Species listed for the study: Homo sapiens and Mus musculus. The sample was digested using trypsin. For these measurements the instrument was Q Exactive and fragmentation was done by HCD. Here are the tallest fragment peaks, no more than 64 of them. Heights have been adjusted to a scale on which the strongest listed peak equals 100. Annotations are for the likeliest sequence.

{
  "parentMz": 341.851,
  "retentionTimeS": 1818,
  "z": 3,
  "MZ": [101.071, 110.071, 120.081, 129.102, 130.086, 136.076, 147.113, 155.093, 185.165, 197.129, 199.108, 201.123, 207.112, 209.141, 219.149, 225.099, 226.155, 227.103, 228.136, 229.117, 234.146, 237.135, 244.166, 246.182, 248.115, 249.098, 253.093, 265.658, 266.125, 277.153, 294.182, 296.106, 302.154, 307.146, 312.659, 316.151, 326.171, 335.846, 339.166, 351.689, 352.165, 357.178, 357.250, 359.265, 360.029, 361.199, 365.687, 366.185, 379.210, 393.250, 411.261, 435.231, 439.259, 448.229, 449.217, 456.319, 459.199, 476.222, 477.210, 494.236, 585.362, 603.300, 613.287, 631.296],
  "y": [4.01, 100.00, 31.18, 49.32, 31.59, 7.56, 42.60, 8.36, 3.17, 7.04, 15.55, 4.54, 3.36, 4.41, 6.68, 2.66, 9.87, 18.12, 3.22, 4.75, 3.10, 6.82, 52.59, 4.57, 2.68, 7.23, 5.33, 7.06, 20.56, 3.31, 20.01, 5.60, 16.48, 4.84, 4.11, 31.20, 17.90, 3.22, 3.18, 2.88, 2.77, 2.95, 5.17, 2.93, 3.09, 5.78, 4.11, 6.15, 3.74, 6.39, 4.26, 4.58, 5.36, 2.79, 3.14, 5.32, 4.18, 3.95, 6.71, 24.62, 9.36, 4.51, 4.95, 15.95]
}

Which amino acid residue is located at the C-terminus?
Lysine, K.

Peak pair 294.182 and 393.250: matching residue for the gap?
The match is valine (V): gap 99.068, residue mass 99.068.

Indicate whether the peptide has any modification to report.
The answer is no.

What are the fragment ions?
147.11 is y1 | 294.18 is y2 | 393.25 is y3 | 197.13 is y3^2+ | 265.66 is y4^2+ | 266.13 is b2 | 379.21 is b3 | 494.24 is b4 | 631.30 is b5 | 316.15 is b5^2+ | 365.69 is b6^2+ | 129.10 is y1-H2O | 130.09 is y1-NH3 | 277.15 is y2-NH3 | 435.23 is y7-NH3^2+ | 248.12 is b2-H2O | 249.10 is b2-NH3 | 361.20 is b3-H2O | 476.22 is b4-H2O | 477.21 is b4-NH3 | 613.29 is b5-H2O | 307.15 is b5-H2O^2+ | 603.30 is a5 | 335.85 is precursor-H2O^3+ | 201.12 is internal LD-CO | 209.14 is internal HV-CO | 225.10 is internal DH-CO | 229.12 is internal LD | 237.14 is internal HV | 253.09 is internal DH | 357.18 is internal QLD | 101.07 is Q immonium | 110.07 is H immonium | 120.08 is F immonium

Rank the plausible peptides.
HQLDHVFK 99%